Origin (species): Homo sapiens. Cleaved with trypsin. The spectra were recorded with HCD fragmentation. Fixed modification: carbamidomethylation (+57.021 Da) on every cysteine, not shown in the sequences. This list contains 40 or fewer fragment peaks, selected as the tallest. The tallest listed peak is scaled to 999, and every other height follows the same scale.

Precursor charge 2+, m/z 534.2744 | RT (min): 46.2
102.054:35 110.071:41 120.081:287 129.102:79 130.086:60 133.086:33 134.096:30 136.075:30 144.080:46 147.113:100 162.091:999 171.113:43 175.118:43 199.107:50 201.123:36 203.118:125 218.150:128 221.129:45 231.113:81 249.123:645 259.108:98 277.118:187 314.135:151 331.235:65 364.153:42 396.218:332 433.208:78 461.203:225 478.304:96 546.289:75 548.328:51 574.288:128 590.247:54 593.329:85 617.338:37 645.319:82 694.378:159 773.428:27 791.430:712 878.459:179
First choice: (ac)-FSPTDFLAK, probability 99%
Chemical formula: C51H74N10O15 | Monoisotopic mass: 1066.5335 Da | Error: +0.7 ppm | Intensity explained: 85% | Protein's organism: Homo sapiens | Measured neutral mass: 1066.534 Da | Order not fixed by the main ion series: none
Identified fragments:
102.054 35 ?
110.071 41 ?
120.081 287 Imm-F
129.102 79 y1-H2O
130.086 60 y1-NH3
133.086 33 ?
134.096 30 ?
136.075 30 ?
144.080 46 ?
147.113 100 y1
162.091 999 a1
171.113 43 internal PT-CO
175.118 43 ?
199.107 50 internal PT
201.123 36 y2-NH3
203.118 125 ?
218.150 128 y2
221.129 45 ?
231.113 81 ?
249.123 645 a2
259.108 98 b2-H2O
277.118 187 b2
314.135 151 internal PTD
331.235 65 y3
364.153 42 internal TDF
396.218 332 y7++
433.208 78 ?
461.203 225 internal PTDF
478.304 96 y4
546.289 75 ?
548.328 51 ?
574.288 128 internal PTDFL
590.247 54 b5
593.329 85 y5
617.338 37 ?
645.319 82 ?
694.378 159 y6
773.428 27 ?
791.430 712 y7
878.459 179 y8